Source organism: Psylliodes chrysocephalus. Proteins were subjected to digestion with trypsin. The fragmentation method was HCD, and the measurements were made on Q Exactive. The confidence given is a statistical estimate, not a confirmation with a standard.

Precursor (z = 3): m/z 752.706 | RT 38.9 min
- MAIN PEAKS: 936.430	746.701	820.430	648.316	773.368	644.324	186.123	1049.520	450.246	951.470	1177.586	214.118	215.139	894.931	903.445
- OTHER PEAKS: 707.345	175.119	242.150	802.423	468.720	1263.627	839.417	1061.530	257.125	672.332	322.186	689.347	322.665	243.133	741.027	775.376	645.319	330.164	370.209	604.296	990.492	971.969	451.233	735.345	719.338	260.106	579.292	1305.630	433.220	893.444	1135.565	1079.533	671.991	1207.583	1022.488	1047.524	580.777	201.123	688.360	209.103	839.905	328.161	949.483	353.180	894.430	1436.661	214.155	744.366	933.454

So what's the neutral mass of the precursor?
With 1.00728 as the proton mass, (m/z − 1.00728) × 3 = 2255.096 Da.

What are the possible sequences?
ELAHQQIMQQIYEH(+57.02)QFR [probable]

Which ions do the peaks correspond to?
y1 at 175.119; internal-AH at 209.103; internal-QI-CO at 214.155; a2 at 215.139; internal-QI at 242.150; b2 at 243.133; internal-QQ at 257.125; internal-MQ at 260.106; y2 at 322.186; y4^2 at 322.665; internal-QQI at 370.209; b4-H2O at 433.220; y3 at 450.246; b4 at 451.233; y6^2 at 468.720; b5 at 579.292; y8-NH3^2 at 580.777; b10^2 at 604.296; y4 at 644.324; y14^3 at 648.316; y15^3 at 671.991; b6-H2O at 689.347; b6 at 707.345; precursor-H2O^3 at 746.701; y5 at 773.368; y11^2 at 775.376; b7-H2O at 802.423; b7 at 820.430; y12^2 at 839.417; y13-H2O^2 at 894.430; b14-H2O^2 at 894.931; y13^2 at 903.445; b8-H2O at 933.454; y6 at 936.430; b8 at 951.470; y14^2 at 971.969; y7 at 1049.520; b9-H2O at 1061.530; b9 at 1079.533; y8 at 1177.586; b10 at 1207.583; y9 at 1305.630; y10 at 1436.661